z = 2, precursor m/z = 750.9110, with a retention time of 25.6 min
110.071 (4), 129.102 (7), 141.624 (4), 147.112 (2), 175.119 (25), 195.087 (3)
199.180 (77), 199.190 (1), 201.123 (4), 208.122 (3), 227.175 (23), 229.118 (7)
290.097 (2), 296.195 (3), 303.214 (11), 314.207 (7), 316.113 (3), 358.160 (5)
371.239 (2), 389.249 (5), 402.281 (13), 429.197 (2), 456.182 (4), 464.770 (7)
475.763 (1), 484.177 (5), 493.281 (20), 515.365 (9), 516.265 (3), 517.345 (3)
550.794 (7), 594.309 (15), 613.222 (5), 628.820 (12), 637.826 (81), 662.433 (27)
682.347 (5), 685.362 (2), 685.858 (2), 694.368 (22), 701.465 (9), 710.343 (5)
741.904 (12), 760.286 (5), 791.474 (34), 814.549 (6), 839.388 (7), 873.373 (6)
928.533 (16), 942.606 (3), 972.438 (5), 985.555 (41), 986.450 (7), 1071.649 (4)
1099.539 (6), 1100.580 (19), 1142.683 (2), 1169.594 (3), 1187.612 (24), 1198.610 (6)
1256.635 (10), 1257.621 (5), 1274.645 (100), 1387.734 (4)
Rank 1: LISSDGHEFIVKR
Match confidence: 99%
Mods: none
Molecular formula: C67H109N19O20
Calculated mass: 1499.8096 Da
Cleavages seen: 12 of 12
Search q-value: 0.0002
From protein: Elongin-C (ELOC, Q15369)
Protein positions: 21-33
Observed mass: 1499.807 Da
Residues the ladder does not order: none
Peak assignments: {"110.071": "imm. H", "175.119": "y1", "195.087": "int. GH", "199.180": "a2", "201.123": "int. IS", "227.175": "b2", "290.097": "int. SSD", "296.195": "b3-H2O", "303.214": "y2", "314.207": "b3", "402.281": "y3", "464.770": "y7++", "493.281": "y8++", "515.365": "y4", "516.265": "b5", "550.794": "y9++", "594.309": "y10++", "628.820": "y11-H2O++", "637.826": "y11++", "662.433": "y5", "682.347": "a7", "685.362": "y12-H2O++", "685.858": "y12-NH3++", "694.368": "y12++", "710.343": "b7", "741.904": "parent-H2O++", "791.474": "y6", "839.388": "b8", "928.533": "y7", "985.555": "y8", "986.450": "b9", "1099.539": "b10", "1100.580": "y9", "1169.594": "y10-H2O", "1187.612": "y10", "1198.610": "b11", "1256.635": "y11-H2O", "1257.621": "y11-NH3", "1274.645": "y11", "1387.734": "y12"}
Likely co-fragmented peptide: LDEAEQLALKGGKK/2 at m/z 750.42, with y1 147.112, b2 229.118, b3 358.160, y4 389.249, b4 429.197, y5 517.345, y7 701.465, y8 814.549, y9 942.606, y10 1071.649, y11 1142.683

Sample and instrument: Origin (species): Homo sapiens. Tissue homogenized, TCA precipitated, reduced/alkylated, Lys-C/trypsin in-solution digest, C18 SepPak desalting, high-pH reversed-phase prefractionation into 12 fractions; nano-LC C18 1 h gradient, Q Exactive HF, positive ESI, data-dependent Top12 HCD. Recorded for this sample: material: right atrium biopsy; clinical group: mitral valve regurgitation; fraction: 11. Cleaved with trypsin. Dissociation method: HCD.